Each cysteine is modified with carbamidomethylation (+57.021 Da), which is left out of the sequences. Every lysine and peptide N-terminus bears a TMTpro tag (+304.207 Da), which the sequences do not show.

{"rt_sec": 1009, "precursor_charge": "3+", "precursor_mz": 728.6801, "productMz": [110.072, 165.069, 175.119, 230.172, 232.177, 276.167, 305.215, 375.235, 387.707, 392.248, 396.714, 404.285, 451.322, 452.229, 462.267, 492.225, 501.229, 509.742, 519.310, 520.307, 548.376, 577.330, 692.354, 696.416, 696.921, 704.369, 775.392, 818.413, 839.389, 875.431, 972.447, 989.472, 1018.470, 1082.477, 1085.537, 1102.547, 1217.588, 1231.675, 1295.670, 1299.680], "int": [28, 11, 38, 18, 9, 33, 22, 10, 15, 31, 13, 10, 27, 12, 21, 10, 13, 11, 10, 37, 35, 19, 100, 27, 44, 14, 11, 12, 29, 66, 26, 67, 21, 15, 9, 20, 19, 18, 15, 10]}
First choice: SQGDM[+15.9949]QDLNGNNQSVTR
Assignment confidence: confident
Modifications: oxidation on M5
Chemical formula: C79[13C]7H143N27[15N]2O35S
Share of listed intensity explained: 63%
Bond coverage: 15 of 16
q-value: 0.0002
Order not fixed by the main ion series: N12-Q13
What each peak is: y1 (175.119) | y2 (276.167) | intact tag (305.215) | y3 (375.235) | b1 (392.248) | y4 (462.267) | b2 (520.307) | b3 (577.330) | b4 (692.354) | y6 (704.369) | b5-CH4SO (775.392) | y7 (818.413) | b5 (839.389) | y8 (875.431) | y9-NH3 (972.447) | y9 (989.472) | b7-CH4SO (1018.470) | b7 (1082.477) | y10-NH3 (1085.537) | y11 (1217.588)

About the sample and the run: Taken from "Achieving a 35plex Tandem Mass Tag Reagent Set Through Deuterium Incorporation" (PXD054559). The sample originates from Homo sapiens. Recorded for this sample: material: cells. Digestion was done with trypsin. The method of fragmentation was HCD.